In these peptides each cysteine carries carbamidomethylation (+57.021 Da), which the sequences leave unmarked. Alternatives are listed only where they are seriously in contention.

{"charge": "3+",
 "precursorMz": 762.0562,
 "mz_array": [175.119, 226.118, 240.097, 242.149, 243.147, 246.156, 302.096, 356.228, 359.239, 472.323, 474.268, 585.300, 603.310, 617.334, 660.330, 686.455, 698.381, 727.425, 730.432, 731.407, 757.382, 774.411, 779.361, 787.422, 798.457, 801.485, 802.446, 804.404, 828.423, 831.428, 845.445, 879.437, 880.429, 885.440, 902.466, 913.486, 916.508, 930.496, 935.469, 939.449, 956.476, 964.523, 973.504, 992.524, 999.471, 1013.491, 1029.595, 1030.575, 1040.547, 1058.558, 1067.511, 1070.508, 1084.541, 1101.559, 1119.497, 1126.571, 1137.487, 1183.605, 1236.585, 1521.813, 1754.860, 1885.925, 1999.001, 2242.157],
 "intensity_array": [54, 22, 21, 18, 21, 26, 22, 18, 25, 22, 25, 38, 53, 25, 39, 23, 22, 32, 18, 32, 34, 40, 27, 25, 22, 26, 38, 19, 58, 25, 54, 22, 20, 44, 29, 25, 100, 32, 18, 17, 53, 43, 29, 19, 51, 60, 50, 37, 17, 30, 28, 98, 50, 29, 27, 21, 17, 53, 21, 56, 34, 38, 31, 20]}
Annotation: none made
First choice: unknown

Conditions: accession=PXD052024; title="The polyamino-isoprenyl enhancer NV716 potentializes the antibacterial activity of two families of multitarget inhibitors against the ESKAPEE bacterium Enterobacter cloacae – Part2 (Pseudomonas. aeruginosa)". The biological source of the sample is Pseudomonas aeruginosa BWHPSA046. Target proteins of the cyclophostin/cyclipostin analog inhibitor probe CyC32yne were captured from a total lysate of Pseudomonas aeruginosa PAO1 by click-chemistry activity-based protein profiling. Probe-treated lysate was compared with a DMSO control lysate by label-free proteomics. Conditions of this sample: strain: PAO1; material: total cell lysate; extract: streptavidin enrichment of desthiobiotin-clicked proteins. The sample was digested using trypsin. MS instrument: Q Exactive Plus. The software merged each recognised isotope cluster into one peak at charge 1.